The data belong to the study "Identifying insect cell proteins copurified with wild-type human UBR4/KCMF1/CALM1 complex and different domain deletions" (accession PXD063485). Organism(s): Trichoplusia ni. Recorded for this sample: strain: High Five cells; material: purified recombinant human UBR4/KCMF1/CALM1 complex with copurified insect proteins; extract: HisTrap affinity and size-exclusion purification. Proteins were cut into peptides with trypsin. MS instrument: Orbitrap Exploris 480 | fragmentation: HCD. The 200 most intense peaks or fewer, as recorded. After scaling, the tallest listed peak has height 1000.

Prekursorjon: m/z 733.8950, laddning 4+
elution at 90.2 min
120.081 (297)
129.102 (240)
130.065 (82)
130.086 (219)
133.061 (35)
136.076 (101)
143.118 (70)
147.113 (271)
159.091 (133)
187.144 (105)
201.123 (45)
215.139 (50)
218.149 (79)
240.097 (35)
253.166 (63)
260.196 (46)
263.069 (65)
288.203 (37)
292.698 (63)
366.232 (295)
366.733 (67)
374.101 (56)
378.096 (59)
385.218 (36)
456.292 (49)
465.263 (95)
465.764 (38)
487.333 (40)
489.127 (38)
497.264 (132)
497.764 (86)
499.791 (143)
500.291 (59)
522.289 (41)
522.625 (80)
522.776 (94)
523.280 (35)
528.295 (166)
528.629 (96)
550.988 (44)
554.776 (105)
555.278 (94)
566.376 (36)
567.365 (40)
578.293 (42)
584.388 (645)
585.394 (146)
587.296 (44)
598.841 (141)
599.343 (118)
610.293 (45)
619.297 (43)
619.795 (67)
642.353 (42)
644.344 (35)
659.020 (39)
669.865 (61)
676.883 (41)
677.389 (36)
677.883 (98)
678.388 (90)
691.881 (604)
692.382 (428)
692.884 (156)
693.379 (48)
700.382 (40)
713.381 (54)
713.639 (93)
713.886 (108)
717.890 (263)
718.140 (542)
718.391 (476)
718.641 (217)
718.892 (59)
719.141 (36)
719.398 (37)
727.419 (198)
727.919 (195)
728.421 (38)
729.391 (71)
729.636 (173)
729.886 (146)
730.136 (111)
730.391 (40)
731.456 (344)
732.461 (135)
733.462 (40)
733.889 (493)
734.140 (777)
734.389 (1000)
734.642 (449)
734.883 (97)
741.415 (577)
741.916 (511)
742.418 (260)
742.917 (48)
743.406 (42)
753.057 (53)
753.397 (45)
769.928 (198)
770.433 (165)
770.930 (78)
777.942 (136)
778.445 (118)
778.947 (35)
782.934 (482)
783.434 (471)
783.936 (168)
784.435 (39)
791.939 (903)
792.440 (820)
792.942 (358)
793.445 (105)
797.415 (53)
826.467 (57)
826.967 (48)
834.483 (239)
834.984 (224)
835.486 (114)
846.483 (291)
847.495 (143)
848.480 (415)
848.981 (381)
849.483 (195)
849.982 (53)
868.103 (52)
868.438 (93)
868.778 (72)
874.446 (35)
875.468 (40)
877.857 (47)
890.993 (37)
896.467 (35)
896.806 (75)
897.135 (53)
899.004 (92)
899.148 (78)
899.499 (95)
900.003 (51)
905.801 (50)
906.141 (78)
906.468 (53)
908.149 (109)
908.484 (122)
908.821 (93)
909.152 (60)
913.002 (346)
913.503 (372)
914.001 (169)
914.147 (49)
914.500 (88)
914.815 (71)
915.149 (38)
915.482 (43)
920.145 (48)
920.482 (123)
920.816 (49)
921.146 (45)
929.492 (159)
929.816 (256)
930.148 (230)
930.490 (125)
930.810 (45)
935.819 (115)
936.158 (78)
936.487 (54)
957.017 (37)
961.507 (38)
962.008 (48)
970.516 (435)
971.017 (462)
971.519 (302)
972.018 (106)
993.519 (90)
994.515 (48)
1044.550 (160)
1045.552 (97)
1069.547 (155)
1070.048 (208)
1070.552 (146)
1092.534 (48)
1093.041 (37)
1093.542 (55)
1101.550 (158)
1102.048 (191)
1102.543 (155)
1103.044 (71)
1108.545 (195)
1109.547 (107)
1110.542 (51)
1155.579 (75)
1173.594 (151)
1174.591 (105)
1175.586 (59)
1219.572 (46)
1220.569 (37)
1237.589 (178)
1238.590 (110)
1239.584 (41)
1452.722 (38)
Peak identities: y1 (147.113), y2 (218.149), y4 (487.333), y5 (584.388), y5²⁺ (292.698), y6 (731.456), y6²⁺ (366.232), y7 (846.483), y8 (993.519), y8²⁺ (497.264), y9 (1108.545), y9²⁺ (554.776), y10 (1237.589), y10²⁺ (619.297), y20³⁺ (797.415), b3 (385.218), b6 (642.353), b7 (743.406), b9²⁺ (499.791), b11²⁺ (598.841), b12²⁺ (691.881), b13²⁺ (741.415), b14²⁺ (791.939), b14³⁺ (528.295), b15²⁺ (848.480), b16²⁺ (913.002), b17²⁺ (970.516), b19²⁺ (1101.550), b22³⁺ (868.103), b23³⁺ (905.801), y1-H2O (129.102), y1-NH3 (130.086), y2-NH3 (201.123), y5-NH3 (567.365), y8-CH4SO²⁺ (465.263), y9-CH4SO (1044.550), y9-CH4SO²⁺ (522.776), y10-CH4SO (1173.594), y10-H2O (1219.572), y10-CH4SO²⁺ (587.296), y10-H2O²⁺ (610.293), b2-NH3 (253.166), b14-H2O²⁺ (782.934), b17-H2O²⁺ (961.507), b19-H2O²⁺ (1092.534), parent-CH4SO⁴⁺ (717.890), parent-H2O⁴⁺ (729.391), parent-NH3⁴⁺ (729.636), parent⁴⁺ (733.889), internal-TI-CO (187.144), internal-TI (215.139), internal-DM[Oxidation] (263.069), internal-DM[Oxidation]D (378.096), internal-VTVR (456.292), internal-WVTI (500.291), immonium F (120.081), immonium W (159.091), y6²⁺ isotope (366.733), y8-CH4SO²⁺ isotope (465.764), y8²⁺ isotope (497.764), y9-CH4SO²⁺ isotope (523.280), b14³⁺ isotope (528.629), y9²⁺ isotope (555.278), y5 isotope (585.394), b11²⁺ isotope (599.343), b12²⁺ isotope (692.382), b12²⁺ 2nd isotope (692.884), b12²⁺ 3rd isotope (693.379), parent-CH4SO⁴⁺ isotope (718.140), parent-CH4SO⁴⁺ 2nd isotope (718.391), parent-CH4SO⁴⁺ 3rd isotope (718.641), parent-NH3⁴⁺ isotope (729.886), parent-NH3⁴⁺ 2nd isotope (730.136), parent-NH3⁴⁺ 3rd isotope (730.391), y6 isotope (732.461), y6 2nd isotope (733.462), parent⁴⁺ isotope (734.140), parent⁴⁺ 2nd isotope (734.389), parent⁴⁺ 3rd isotope (734.642), b13²⁺ isotope (741.916), b13²⁺ 2nd isotope (742.418), b13²⁺ 3rd isotope (742.917), b14-H2O²⁺ isotope (783.434), b14-H2O²⁺ 2nd isotope (783.936), b14-H2O²⁺ 3rd isotope (784.435), b14²⁺ isotope (792.440), b14²⁺ 2nd isotope (792.942), b14²⁺ 3rd isotope (793.445), b15²⁺ isotope (848.981), b15²⁺ 2nd isotope (849.483), b15²⁺ 3rd isotope (849.982), b22³⁺ isotope (868.438), b22³⁺ 2nd isotope (868.778), b23³⁺ isotope (906.141), b23³⁺ 2nd isotope (906.468), b16²⁺ isotope (913.503), b16²⁺ 2nd isotope (914.001), b16²⁺ 3rd isotope (914.500), b17-H2O²⁺ isotope (962.008), b17²⁺ isotope (971.017), b17²⁺ 2nd isotope (971.519), b17²⁺ 3rd isotope (972.018), y8 isotope (994.515), y9-CH4SO isotope (1045.552), b19-H2O²⁺ isotope (1093.041), b19-H2O²⁺ 2nd isotope (1093.542), b19²⁺ isotope (1102.048), b19²⁺ 2nd isotope (1102.543), b19²⁺ 3rd isotope (1103.044), y9 isotope (1109.547), y9 2nd isotope (1110.542), y10-CH4SO isotope (1174.591), y10-CH4SO 2nd isotope (1175.586), y10-H2O isotope (1220.569), y10 isotope (1238.590), y10 2nd isotope (1239.584)
Peptide matches:
1. IRDASVTVRPTWVTIEDM[Oxidation]DFPRLAK - probable, 90%
Mods: oxidation on M18; Calculated monoisotopic mass: 2931.5277 Da; Precursor mass error: +7.9 ppm; Cleavages seen: 19 of 24; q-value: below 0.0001; Source protein: Eukaryotic translation initiation factor 3 subunit D (LOC113492047, A0A7E5VA16); Position in protein: 153-177; Neutral mass: 2931.551 Da